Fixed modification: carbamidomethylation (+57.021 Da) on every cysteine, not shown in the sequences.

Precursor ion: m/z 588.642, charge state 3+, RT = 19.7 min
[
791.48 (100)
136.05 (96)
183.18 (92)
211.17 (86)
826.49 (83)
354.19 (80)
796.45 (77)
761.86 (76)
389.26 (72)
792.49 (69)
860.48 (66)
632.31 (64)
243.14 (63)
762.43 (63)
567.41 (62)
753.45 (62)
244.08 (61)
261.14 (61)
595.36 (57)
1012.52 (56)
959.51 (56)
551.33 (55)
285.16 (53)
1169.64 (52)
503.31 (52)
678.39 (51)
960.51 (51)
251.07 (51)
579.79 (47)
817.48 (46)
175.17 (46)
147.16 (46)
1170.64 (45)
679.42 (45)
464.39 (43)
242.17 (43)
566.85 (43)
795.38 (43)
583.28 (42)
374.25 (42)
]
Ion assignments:
261.14,y2 +QN
374.25,y3 +L
860.48,y7
959.51,y8 +V
1169.64,y10 +PL
761.86,y13++ +DTH
551.33,y14+++ +K
242.17,b2 +LK
595.36,b5 +DTH
243.14,y2-H2O
136.05,Y immonium
1170.64,y10 13C
Assignment: LKDTHPLVDYAHLQN (90%)
PTMs: none | Chemical formula: C79H122N22O24 | Monoisotopic mass: 1762.9002 Da | Explained intensity: 30% | Protein match: Uncharacterized protein (Nmar_1419, A9A3Q3)

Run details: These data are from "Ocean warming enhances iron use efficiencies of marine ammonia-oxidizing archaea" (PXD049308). The origin of the sample is Nitrosopumilus maritimus SCM1. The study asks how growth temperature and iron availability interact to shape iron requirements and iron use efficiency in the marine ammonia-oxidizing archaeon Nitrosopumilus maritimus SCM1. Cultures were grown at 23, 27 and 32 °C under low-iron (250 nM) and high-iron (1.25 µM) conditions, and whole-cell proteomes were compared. Sample conditions: strain: SCM1; material: whole cells; medium: trace metal clean medium with 1 mM ammonia. The protein sample was treated with trypsin for digestion. Instrument | Orbitrap Fusion. Expect fragment mass errors of up to 0.5 m/z.